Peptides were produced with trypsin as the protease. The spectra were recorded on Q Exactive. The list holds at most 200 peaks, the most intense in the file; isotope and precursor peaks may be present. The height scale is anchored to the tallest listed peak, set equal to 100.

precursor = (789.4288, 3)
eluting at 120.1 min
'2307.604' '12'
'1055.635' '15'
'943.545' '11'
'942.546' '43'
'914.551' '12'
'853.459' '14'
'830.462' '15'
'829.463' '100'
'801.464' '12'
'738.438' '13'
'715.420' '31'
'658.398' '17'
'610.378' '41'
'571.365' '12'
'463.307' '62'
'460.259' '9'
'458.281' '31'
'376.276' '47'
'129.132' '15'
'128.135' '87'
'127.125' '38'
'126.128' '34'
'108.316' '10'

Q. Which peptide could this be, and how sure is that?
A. (tmt)-IDLSGNLISEIEDGAFSK(tmt) (99%)

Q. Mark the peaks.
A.
  126.13 reporter
  127.13 reporter
  128.14 reporter
  129.13 reporter
  376.28 y1
  458.28 b2
  463.31 y2
  571.37 b3
  610.38 y3
  658.40 b4
  715.42 b5
  738.44 y5
  801.46 a6
  829.46 b6
  830.46 b6 isotope
  853.46 y6
  914.55 a7
  942.55 b7
  943.55 b7 isotope
  1055.64 b8

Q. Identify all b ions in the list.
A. b2, b3, b4, b5, b6, b7 and b8.